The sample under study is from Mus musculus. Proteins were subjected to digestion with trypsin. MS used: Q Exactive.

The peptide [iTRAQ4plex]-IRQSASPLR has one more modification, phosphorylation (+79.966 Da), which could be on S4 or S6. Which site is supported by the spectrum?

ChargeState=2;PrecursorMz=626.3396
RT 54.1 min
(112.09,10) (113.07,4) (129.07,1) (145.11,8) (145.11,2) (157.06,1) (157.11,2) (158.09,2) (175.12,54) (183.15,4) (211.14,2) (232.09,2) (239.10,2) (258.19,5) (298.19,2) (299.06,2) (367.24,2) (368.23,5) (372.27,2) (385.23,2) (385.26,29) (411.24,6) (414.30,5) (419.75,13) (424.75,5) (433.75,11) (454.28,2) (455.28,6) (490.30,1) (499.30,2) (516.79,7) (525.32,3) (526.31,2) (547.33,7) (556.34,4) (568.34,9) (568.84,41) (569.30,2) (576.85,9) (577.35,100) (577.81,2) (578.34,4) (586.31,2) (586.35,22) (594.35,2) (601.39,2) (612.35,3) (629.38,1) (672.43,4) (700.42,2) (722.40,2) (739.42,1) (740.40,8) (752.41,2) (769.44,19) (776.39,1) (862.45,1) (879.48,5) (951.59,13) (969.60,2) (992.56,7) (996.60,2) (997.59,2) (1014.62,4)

The modification resides on S6; written in full, [iTRAQ4plex]-IRQSAS[Phospho]PLR. Modification at S6 explains b4 at 629.38 and b5 at 700.42; modification at S4 does not.

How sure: very high
Ion assignments: 577.35 -> prec-H3PO4^2+ | 175.12 -> y1 | 385.26 -> y3 | 769.44 -> b6-H3PO4 | 433.75 -> b7-H3PO4^2+ | 112.09 -> immonium R-NH3 | 740.40 -> y7-H3PO4 | 145.11 -> whole tag | 368.23 -> y3-NH3 | 258.19 -> b1 | 414.30 -> b2 | 672.43 -> a5 | 183.15 -> internal-PL-CO | 525.32 -> b3-NH3 | 601.39 -> a4 | 385.23 -> b6-H3PO4^2+ | 158.09 -> y1-NH3 | 454.28 -> y4-H3PO4 | 700.42 -> b5 | 157.11 -> y1-H2O | 211.14 -> internal-PL | 367.24 -> y3-H2O | 490.30 -> b8-H3PO4^2+ | 629.38 -> b4